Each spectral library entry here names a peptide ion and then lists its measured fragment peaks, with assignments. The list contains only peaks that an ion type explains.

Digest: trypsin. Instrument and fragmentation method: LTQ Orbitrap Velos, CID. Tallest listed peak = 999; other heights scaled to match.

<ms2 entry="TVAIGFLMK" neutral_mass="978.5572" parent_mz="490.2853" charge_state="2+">
<mz>173.128 201.123 272.159 357.249 385.244 538.307 595.327 708.410 779.446 833.455</mz>
<y>346 274 86 45 120 30 214 94 999 20</y>
<label>"a2" "b2" "b3" "a4" "b4" "y4" "y5" "y6" "y7" "b8"</label>
</ms2>
Est. probability: 0.99